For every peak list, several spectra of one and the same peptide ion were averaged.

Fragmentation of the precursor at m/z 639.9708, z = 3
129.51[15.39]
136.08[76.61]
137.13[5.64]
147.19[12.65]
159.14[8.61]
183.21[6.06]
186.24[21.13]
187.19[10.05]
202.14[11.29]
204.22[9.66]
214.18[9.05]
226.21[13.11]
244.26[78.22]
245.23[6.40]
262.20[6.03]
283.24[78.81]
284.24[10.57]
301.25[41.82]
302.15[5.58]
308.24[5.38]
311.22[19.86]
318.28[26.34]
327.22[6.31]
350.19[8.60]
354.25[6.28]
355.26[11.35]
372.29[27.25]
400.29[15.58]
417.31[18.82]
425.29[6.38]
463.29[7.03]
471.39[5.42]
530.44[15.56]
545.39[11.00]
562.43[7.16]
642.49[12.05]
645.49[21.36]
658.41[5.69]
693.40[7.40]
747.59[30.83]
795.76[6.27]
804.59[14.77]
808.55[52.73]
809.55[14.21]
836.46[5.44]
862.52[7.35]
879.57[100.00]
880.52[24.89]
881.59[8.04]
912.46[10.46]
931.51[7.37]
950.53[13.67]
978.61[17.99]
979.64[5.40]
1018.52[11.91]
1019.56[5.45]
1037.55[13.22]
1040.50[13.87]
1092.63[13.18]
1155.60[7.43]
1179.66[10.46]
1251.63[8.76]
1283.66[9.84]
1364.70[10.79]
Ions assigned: 136.08 Y immonium, 147.19 y1, 226.21 y2-H2O, 244.26 y2, 283.24 a2, 311.22 b2, 318.28 b5²⁺, 425.29 b3, 545.39 y5, 642.49 y13²⁺, 658.41 y6, 747.59 y15²⁺, 804.59 y16²⁺, 931.51 y9, 1018.52 y10, 1019.56 y10 isotope, 1155.60 y11, 1283.66 y13
Candidate peptides:
- YFNPIGAHSSGEIGEDPK | high, 99%
Formula: C85H124N22O29
Calculated mass: 1916.8905 Da
Share of listed intensity explained: 39%
Backbone bonds with an ion: 10 of 17

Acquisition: The sample comes from Zea mays. Precursors were fragmented using HCD. Low-resolution MS/MS; allow 0.5 m/z on fragment masses.